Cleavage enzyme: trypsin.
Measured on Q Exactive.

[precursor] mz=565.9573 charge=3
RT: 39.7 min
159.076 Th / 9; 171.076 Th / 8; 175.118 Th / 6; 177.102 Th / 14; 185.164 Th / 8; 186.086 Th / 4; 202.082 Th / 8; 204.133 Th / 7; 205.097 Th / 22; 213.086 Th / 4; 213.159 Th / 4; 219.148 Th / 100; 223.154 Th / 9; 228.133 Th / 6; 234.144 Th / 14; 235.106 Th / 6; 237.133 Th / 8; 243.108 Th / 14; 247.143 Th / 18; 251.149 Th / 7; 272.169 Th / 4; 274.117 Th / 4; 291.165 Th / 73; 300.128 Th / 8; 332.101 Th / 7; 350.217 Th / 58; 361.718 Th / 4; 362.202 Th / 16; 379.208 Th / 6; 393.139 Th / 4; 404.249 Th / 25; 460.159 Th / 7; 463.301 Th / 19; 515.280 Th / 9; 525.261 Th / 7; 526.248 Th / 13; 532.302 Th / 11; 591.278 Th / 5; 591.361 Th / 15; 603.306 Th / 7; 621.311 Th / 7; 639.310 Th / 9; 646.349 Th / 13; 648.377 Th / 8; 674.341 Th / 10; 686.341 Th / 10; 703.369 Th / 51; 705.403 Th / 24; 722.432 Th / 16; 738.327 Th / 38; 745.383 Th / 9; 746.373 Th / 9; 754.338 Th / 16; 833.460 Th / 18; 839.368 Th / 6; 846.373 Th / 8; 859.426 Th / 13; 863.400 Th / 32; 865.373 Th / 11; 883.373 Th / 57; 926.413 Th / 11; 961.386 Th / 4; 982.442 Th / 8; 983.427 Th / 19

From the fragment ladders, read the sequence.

Precursor record: m/z 565.9573 | charge 3+ | neutral mass 1694.850 Da.

The y-ion series, read from the C-terminus, with a start of 19.018 (water plus a proton):
y2 234.144: +215.126 = a mass that would fit K + S
y3 291.165: +57.021 = G
y4 404.249: +113.084 = L/I
y5 532.302: +128.053 = Q
y6 646.349: +114.047 = N
y7 703.369: +57.020 = G
y8 863.400: +160.031 = C(+57.02)
Going from the last y ion to the whole peptide (MH+): 832.46 = unidentified residues

b series, reading in from the N-terminus, initial value a proton (1.007):
b2 213.159: +212.152 = a mass that would fit L/I + V
b3 350.217: +137.058 = H
b4 463.301: +113.084 = L/I
b5 591.361: +128.060 = Q
b6 648.377: +57.016 = G
b7 705.403: +57.026 = G
b8 833.460: +128.057 = Q

That gives <gap 212.152>HLQGGQC(cam)GNQLG<gap 215.126>; these steps do not settle the rest. Each L may be isoleucine.

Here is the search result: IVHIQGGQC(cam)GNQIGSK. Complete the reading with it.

IV weighs 212.152, for the gap of 212.152.
SK weighs 215.127, for the gap of 215.126.
Total: 1694.852 Da calculated, 1694.850 Da from the precursor.

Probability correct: 0.99
Labelled peaks:
291.165 → y3
350.217 → b3
703.369 → y7
863.400 → y8
404.249 → y4
705.403 → b7
463.301 → b4
833.460 → b8
591.361 → b5
243.108 → internal NQ
234.144 → y2
646.349 → y6
532.302 → y5
686.341 → y7-NH3
515.280 → y5-NH3
223.154 → internal HI-CO
185.164 → a2
237.133 → internal VH
300.128 → internal GNQ
846.373 → y8-NH3
648.377 → b6
251.149 → internal HI
460.159 → internal QC(cam)GN
332.101 → internal C(cam)GN
379.208 → internal HIQ
213.159 → b2
186.086 → internal QG